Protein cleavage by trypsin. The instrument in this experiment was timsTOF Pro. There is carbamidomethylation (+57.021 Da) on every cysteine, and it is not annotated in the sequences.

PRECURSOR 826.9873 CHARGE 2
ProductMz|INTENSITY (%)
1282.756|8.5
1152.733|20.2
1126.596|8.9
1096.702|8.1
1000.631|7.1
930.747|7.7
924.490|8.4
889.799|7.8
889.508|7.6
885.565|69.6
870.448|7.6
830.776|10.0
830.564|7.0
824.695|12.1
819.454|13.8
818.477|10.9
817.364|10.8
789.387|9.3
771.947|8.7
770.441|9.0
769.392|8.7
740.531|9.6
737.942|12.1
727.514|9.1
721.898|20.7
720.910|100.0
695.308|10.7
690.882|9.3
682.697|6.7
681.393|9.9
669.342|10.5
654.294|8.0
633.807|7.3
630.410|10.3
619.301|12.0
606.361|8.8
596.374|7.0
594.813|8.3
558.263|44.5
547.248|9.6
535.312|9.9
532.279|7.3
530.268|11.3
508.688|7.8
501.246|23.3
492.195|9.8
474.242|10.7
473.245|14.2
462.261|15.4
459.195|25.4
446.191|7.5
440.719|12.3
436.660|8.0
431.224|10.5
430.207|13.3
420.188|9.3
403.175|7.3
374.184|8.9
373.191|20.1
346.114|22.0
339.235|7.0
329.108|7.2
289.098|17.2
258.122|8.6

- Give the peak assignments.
  630.41,y6
885.57,y9
1152.73,y12
720.91,y15^2
770.44,y16^2
373.19,b3
430.21,b4
501.25,b5
558.26,b6
924.49,b10
530.27,a6
818.48,prec-NH3^2
346.11,int CGAG

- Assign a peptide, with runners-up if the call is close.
  LVCGAGPIGVVSLLVAK
P(correct): 99%

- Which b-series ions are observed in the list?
  b3, b4, b5, b6 and b10.

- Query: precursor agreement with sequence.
  The calculated m/z comes out at 826.9920, for an error of -5.7 ppm.

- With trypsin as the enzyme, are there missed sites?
  No, none.

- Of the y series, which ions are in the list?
  y6, y9, y12, y15 and y16.